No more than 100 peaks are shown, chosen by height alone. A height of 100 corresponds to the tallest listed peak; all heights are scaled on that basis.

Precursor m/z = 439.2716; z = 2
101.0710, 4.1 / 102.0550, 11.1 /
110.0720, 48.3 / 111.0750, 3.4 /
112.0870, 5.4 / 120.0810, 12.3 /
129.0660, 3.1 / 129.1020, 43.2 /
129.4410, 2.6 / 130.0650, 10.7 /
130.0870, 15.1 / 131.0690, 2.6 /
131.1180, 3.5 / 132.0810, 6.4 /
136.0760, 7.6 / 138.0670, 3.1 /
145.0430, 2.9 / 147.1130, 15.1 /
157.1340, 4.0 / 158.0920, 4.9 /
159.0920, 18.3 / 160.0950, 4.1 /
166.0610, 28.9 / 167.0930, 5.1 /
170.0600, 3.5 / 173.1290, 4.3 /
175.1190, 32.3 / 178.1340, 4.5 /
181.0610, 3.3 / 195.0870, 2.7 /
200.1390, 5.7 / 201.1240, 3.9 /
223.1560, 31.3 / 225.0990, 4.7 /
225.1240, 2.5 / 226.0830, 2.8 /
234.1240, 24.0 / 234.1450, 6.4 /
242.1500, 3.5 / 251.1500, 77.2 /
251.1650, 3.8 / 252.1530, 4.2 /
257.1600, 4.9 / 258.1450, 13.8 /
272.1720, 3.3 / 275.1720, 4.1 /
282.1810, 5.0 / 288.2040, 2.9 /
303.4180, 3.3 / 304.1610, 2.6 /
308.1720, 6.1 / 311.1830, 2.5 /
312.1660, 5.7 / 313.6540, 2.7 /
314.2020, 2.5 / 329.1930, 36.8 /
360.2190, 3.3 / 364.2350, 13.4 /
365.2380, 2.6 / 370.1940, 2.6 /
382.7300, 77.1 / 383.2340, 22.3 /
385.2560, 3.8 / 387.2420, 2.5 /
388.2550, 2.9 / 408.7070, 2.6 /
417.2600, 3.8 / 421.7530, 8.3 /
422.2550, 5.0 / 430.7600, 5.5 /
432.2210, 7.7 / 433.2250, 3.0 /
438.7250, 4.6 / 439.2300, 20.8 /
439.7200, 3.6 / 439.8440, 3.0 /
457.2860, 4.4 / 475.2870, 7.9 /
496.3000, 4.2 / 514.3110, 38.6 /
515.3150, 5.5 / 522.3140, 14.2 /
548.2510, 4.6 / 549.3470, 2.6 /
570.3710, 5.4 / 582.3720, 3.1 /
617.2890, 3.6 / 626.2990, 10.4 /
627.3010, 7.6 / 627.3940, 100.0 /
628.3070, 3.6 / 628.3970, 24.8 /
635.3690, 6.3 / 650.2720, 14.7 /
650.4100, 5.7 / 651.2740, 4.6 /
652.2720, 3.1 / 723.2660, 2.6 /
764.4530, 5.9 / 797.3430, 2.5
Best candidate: LHLK[Carbamidomethyl]PGR, probable, 90%
Elemental formula: C39H68N14O9
Monoisotopic mass: 876.5294 Da
Mass error: -0.8 ppm
Share of listed intensity explained: 52%
From protein: Inter-alpha-trypsin inhibitor heavy chain H2 (Fragments) (ITIH2, P56651)
Protein's organism: Bos taurus
Observed mass: 876.529 Da
Assignments:
* 175.1190 = y1
* 329.1930 = y3
* 514.3110 = y4
* 627.3940 = y5
* 314.2020 = y5++
* 764.4530 = y6
* 382.7300 = y6++
* 251.1500 = b2
* 364.2350 = b3
* 549.3470 = b4
* 158.0920 = y1-NH3
* 311.1830 = y3-H2O
* 312.1660 = y3-NH3
* 496.3000 = y4-H2O
* 223.1560 = a2
* 430.7600 = prec-NH3++
* 110.0720 = immonium H
* 112.0870 = immonium R-NH3
* 111.0750 = immonium H iso1
* 252.1530 = b2 iso1
* 365.2380 = b3 iso1
* 383.2340 = y6++ iso1
* 515.3150 = y4 iso1
* 628.3970 = y5 iso1

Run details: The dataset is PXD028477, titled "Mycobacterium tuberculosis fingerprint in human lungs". The study's record names Homo sapiens and Mycobacterium tuberculosis H37Rv. Sample details: material: exhaled breath condensate; extract: total protein, trypsin digest. Digestion: trypsin. Instrument | Q Exactive HF-X.